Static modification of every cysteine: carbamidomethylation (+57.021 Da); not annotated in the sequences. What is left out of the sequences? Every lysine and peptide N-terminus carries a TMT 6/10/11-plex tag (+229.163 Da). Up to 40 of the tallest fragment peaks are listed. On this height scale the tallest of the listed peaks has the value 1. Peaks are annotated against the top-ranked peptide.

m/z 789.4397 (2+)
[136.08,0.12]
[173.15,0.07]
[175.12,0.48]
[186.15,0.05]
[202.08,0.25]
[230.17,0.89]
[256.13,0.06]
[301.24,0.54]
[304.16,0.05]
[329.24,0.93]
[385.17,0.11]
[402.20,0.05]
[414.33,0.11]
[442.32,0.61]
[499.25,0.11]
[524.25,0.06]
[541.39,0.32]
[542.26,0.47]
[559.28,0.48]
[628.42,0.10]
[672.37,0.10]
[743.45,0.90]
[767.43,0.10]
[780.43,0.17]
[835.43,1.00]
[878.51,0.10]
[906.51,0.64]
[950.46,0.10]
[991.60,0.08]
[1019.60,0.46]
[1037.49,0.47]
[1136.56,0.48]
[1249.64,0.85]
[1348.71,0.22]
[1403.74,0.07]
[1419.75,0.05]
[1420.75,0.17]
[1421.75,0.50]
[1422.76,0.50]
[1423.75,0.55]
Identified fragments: 175.12: y1 +R, 304.16: y2 +E, 559.28: y5 +PGT, 672.37: y6 +I, 835.43: y7 +Y, 950.46: y8 +D, 1037.49: y9 +S, 1136.56: y10 +V, 1249.64: y11 +I, 329.24: b1 +V, 442.32: b2 +I, 541.39: b3 +V, 628.42: b4 +S, 743.45: b5 +D, 906.51: b6 +Y, 1019.60: b7 +I, 542.26: y5-NH3, 301.24: a1, 414.33: a2, 878.51: a6, 991.60: a7, 780.43: precursor-H2O²⁺, 256.13: internal PGT, 385.17: internal PGTE, 136.08: imm Y, 230.17: intact tag
Ranked matches: {"VIVSDYIPGTER": 0.99}
Elemental formula: C68[13C]4H117N16[15N]O22; Share of listed intensity explained: 79%; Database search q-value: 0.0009; Neutral mass: 1576.865 Da; Cleavage: one end was not made by the enzyme; Order not fixed by the main ion series: P8-T10

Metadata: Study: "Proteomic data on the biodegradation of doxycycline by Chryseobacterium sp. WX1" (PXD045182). This one is from Chryseobacterium sp. P567. Recorded for this sample: strain: WX1; material: cells; time: 24 h; medium: doxycycline degradation medium. Enzyme used for proteolysis: trypsin. Run on Orbitrap Exploris 480, fragmented with HCD.